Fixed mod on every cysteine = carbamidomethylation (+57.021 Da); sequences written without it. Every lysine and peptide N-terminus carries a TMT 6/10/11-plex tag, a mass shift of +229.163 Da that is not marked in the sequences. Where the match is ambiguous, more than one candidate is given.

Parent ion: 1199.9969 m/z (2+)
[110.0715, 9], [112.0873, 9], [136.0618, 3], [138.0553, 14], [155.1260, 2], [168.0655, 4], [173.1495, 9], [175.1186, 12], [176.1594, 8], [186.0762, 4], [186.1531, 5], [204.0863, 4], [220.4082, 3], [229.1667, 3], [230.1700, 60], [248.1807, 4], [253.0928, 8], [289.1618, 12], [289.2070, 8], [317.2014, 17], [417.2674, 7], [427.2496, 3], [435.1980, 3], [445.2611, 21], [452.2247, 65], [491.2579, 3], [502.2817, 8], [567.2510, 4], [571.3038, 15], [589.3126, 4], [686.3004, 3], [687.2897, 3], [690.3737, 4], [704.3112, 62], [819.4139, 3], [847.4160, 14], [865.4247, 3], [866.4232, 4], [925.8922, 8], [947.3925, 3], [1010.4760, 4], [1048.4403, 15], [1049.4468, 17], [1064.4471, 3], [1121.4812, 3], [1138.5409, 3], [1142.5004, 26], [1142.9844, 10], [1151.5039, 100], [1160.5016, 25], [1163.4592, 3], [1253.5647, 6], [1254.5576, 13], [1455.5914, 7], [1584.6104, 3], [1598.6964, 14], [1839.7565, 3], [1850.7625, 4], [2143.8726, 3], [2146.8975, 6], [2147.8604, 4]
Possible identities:
* SQGS(ph)FEYQDTQDHDYGGR: 99%
Modified residues: phosphorylation on S4
Chemical formula: C95[13C]4H141N27[15N]O40P
Monoisotopic mass: 2397.9702 Da
Matched intensity: 55%
Backbone bonds with an ion: 11 of 17
From protein: Protein bassoon (Bsn, O88737)
Observed mass: 2397.979 Da
Labelled peaks:
y4 452.2247
y6 704.3112
whole tag 230.1700
b2 445.2611
y9 iso1 1049.4468
b1 317.2014
y9 1048.4403
b4-H3PO4 571.3038
b6-H3PO4 847.4160
y3 289.1618
y1 175.1186
immonium H 110.0715
immonium R-NH3 112.0873
a1 289.2070
b3 502.2817
int. DH 253.0928
a2 417.2674
b9-H3PO4 1253.5647
b7-H3PO4 1010.4760
y5 567.2510
y8 947.3925
b8-H3PO4 1138.5409
b2-H2O 427.2496
y10 1163.4592
y4-NH3 435.1980
y6-NH3 687.2897
y6-H2O 686.3004

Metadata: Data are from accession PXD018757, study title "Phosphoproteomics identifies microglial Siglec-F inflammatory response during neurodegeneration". The sample analysed here came from Mus musculus. Conditions of this sample: method: TMT labelled, phosphopeptide enrichment, LC-MS/MS. The digesting enzyme was trypsin. For these spectra the fragmentation method was HCD.